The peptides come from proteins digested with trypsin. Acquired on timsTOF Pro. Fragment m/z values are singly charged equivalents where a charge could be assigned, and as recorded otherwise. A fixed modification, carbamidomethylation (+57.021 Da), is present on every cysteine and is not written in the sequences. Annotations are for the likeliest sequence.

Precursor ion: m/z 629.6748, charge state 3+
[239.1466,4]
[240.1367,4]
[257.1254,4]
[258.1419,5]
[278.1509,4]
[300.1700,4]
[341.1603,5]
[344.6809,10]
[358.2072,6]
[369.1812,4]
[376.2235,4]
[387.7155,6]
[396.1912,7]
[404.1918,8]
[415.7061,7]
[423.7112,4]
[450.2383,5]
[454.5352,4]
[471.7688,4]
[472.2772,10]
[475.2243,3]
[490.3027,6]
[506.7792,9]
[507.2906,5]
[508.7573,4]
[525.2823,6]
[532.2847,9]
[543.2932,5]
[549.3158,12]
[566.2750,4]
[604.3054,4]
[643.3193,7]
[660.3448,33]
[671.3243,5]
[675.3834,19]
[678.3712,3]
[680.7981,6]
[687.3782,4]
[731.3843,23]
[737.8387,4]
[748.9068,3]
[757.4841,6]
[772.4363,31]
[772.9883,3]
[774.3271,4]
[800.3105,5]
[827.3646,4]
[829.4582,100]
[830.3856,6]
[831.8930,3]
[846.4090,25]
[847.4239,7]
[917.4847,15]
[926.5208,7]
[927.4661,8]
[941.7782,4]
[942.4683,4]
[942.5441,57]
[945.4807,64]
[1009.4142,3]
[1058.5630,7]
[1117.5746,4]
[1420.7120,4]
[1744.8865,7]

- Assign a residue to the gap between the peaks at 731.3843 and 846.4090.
  Taking the difference yields 115.0247, in agreement with asparagine (N) with deamidation, residue mass 115.0269.

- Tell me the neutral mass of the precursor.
  Using (m/z − 1.00728) × 3, the mass is 1886.003 Da.

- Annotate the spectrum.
  829.46 y(7)
945.48 b(9)
942.54 y(8)
660.34 b(6)
772.44 y(6)
846.41 b(8)
731.38 b(7)
675.38 y(5)
917.48 a(9)
472.28 y(4)-NH3
532.28 b(5)
927.47 b(9)-H2O
404.19 internal-QFGA
643.32 b(6)-NH3
1058.56 b(10)
358.21 y(3)-H2O
525.28 internal-PWIQ
341.16 internal-GPW
471.77 y(8)^2+
376.22 y(3)
239.15 b(2)-H2O
257.13 internal-GAQ
423.71 b(8)^2+
240.14 b(2)-NH3
300.17 internal-WI
678.37 y(12)^2+

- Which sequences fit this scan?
  KQFGAQAN(deam)VIGPWIQTK (almost certain)

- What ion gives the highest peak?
  m/z 829.4582 represents y(7), namely the last 7 residues (GPWIQTK), charge 1+.

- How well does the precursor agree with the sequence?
  Theoretical m/z = 629.6756, thus error = -1.3 ppm.

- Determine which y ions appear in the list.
  y3, y5, y6, y7, y8 and y12.